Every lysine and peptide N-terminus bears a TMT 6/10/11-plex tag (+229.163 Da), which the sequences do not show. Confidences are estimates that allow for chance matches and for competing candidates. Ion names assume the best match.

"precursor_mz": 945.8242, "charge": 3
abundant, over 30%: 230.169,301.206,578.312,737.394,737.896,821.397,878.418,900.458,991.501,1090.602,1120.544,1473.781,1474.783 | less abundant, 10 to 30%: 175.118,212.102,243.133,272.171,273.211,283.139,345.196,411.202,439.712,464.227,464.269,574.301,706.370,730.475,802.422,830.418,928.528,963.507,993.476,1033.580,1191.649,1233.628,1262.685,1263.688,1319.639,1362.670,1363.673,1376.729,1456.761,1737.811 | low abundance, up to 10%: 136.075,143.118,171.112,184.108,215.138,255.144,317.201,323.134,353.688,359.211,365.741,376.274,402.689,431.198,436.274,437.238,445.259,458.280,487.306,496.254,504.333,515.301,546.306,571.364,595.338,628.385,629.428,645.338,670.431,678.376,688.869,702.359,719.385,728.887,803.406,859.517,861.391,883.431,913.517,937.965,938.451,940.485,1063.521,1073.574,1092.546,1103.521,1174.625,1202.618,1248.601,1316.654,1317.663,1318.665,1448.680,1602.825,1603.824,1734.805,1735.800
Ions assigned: 136.08 = imm Y | 143.12 = internal GL-CO | 171.11 = internal GL | 175.12 = y1 | 184.11 = internal PN-CO | 212.10 = internal PN | 215.14 = internal LE-CO | 230.17 = whole tag | 243.13 = internal LE | 255.14 = y2-NH3 | 272.17 = y2 | 273.21 = a1 | 283.14 = internal PNA | 301.21 = b1 | 365.74 = y4^2+ | 436.27 = a2 | 464.27 = b2 | 578.31 = b3 | 629.43 = y3 | 678.38 = a4 | 688.87 = y11^2+ | 706.37 = b4 | 728.89 = y12-NH3^2+ | 730.48 = y4 | 737.39 = y12^2+ | 737.90 = y12^2+ M+1 | 821.40 = b5 | 859.52 = y5 | 861.39 = b6-NH3 | 878.42 = b6 | 963.51 = a7 | 991.50 = b7 | 1033.58 = y7 | 1073.57 = y8-NH3 | 1090.60 = y8 | 1092.55 = a8 | 1103.52 = b8-NH3 | 1120.54 = b8 | 1174.63 = y9-NH3 | 1191.65 = y9 | 1233.63 = b9 | 1262.69 = y10 | 1263.69 = y10 M+1 | 1362.67 = b10 | 1363.67 = b10 M+1 | 1376.73 = y11 | 1456.76 = y12-NH3 | 1473.78 = y12 | 1474.78 = y12 M+1 | 1602.83 = y13 | 1603.82 = y13 M+1
Putative peptide: AYNQDGLELEPNATGSSETKPR (confidence 99%)
Modifications: only the fixed ones | Elemental formula: C115[13C]8H197N31[15N]2O43 | Mass error: +2.0 ppm | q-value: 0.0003 | Source protein: GH16429p (RagC-D, Q7K519) | Residues: 21-42 | Organism: Drosophila melanogaster | Order not fixed by the main ion series: none

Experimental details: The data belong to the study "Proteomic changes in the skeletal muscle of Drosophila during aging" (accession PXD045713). The material is from Drosophila melanogaster. The sample: run type: fraction series; strain: w1118; material: thorax (skeletal muscle), male; mixed conditions: age 1 week and 8 weeks; fraction: 4. Cleaved with trypsin. Tandem mass spectra were obtained on Orbitrap Fusion by means of HCD fragmentation.